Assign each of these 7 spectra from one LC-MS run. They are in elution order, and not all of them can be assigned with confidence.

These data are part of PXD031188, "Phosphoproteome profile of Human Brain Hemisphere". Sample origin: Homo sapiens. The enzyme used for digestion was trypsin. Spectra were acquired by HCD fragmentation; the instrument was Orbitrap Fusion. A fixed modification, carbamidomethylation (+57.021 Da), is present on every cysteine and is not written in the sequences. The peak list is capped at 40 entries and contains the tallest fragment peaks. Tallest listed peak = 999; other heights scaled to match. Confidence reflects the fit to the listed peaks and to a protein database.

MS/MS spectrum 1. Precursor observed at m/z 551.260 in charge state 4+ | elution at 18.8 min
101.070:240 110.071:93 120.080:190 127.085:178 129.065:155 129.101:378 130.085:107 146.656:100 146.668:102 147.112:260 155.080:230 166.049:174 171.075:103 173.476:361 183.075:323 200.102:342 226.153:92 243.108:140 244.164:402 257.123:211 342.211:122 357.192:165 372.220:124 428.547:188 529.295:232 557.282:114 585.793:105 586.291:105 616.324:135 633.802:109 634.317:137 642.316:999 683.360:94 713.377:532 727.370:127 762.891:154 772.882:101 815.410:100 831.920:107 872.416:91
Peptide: AQGGQTQS(ph)PTKSHTPSPTSPK, 55% / AQGGQTQSPTKSHT(ph)PSPTSPK, 10% / AQGGQTQSPTKS(ph)HTPSPTSPK, 10% / AQGGQT(ph)QSPTKSHTPSPTSPK, 5% / anything else, 20%
Ions assigned (best match): Imm-Q (101.070), Imm-H (110.071), y1-H2O (129.101), y1-NH3 (130.085), y1 (147.112), b2-NH3 (183.075), b2 (200.102), y2-H2O (226.153), int. QGG (243.108), y2 (244.164), b3 (257.123), y7^2+ (357.192), y5 (529.295), y6 (616.324), y7 (713.377), y16-H3PO4^2+ (831.920)

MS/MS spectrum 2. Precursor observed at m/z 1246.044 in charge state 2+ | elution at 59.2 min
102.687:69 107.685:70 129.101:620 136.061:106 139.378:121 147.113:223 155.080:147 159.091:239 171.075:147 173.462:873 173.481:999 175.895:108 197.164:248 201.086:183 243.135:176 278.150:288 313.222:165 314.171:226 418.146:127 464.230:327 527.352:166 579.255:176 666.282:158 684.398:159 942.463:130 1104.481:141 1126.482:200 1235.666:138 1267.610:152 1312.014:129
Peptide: KIAELEEEQS(ph)QGSTTNSDWMK, 75% / KIAELEEEQSQGS(ph)TTNSDWMK, 5% / anything else, 20%
Ions assigned (best match): y1-H2O (129.101), y1 (147.113), Imm-W (159.091), y2 (278.150), b3 (313.222), int. IAE (314.171), y3 (464.230), y4 (579.255), y5 (666.282), b6 (684.398), b8 (942.463), y10 (1126.482), b11-H3PO4 (1267.610)

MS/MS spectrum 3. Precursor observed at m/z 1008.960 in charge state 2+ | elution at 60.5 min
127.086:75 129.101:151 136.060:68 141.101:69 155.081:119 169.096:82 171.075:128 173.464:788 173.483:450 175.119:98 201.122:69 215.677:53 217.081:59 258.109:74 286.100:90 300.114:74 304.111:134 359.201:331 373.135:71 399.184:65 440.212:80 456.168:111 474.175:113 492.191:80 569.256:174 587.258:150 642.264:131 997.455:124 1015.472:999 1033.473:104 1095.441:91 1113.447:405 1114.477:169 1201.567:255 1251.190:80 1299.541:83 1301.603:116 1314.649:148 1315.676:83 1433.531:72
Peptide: TSSESIISVPASSTSGS(ph)PSR, 55% / TSSESIISVPASSTS(ph)GSPSR, 10% / TSSESIISVPASS(ph)TSGSPSR, 10% / TSSESIISVPAS(ph)STSGSPSR, 5% / anything else, 20%
Ions assigned (best match): int. PA-CO (141.101), int. PA (169.096), b2-H2O (171.075), y1 (175.119), int. SI (201.122), int. SE (217.081), b3-H2O (258.109), int. SSE-H2O (286.100), int. SSE (304.111), y3 (359.201), b5-H2O (474.175), b5 (492.191), b6-H2O (587.258), y11-H3PO4 (1015.472), y11-H2O (1095.441), y11 (1113.447), y13-H3PO4 (1201.567), y13 (1299.541), y14-H3PO4 (1314.649)

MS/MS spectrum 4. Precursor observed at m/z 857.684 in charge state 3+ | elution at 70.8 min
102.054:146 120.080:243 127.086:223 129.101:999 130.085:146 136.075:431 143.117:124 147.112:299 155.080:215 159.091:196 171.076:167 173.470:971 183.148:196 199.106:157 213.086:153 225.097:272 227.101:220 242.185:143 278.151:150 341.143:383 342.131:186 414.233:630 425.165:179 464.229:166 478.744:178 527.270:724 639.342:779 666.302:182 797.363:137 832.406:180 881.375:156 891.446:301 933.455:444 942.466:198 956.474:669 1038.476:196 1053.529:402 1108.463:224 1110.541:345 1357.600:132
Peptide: KIAELEEEQS(ph)QGS(ph)TTNSDWMK, 55% / KIAELEEEQS(ph)QGST(ph)TNSDWMK, 25% / anything else, 20%
Ions assigned (best match): Imm-E (102.054), y1-H2O (129.101), y1-NH3 (130.085), y1 (147.112), Imm-W (159.091), b2 (242.185), y2 (278.151), y3 (464.229), y7 (881.375), b8 (942.466), y10-H3PO4 (1108.463)

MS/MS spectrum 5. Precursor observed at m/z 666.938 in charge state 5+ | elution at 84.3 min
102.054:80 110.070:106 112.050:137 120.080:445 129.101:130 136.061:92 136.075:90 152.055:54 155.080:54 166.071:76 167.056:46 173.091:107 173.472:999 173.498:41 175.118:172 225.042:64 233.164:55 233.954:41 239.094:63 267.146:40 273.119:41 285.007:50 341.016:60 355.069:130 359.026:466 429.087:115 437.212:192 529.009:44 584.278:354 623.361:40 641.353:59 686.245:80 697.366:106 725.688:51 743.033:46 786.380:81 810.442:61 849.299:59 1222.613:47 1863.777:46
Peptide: unassigned

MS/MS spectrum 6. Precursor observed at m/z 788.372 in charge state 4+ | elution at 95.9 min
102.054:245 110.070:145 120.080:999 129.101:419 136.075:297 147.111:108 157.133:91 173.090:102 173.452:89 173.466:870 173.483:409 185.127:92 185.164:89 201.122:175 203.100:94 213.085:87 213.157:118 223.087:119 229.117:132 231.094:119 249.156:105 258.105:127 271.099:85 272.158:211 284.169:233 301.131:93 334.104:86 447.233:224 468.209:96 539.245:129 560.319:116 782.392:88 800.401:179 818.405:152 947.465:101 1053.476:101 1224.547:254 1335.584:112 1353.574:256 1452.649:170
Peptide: no reliable match

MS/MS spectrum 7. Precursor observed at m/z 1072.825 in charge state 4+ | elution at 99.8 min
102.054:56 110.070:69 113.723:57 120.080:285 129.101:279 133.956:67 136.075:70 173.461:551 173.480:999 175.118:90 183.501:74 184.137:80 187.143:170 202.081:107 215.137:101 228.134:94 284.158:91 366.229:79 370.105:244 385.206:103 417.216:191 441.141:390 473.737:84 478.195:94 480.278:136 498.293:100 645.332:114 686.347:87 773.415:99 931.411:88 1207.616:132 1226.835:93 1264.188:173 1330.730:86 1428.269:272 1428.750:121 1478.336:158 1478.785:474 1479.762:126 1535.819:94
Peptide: TLTSLNIESNFITGTGILALVEALKENDTLTEIKIDNQR, 60% / anything else, 40%
Ions assigned: Imm-E (102.054), Imm-F (120.080), y1 (175.118), a2 (187.143), b2 (215.137), b4-H2O (385.206), y3 (417.216), b5-H2O (498.293), y5 (645.332), y6 (773.415), y11 (1330.730), y12-NH3 (1428.750), b28^2+ (1479.762)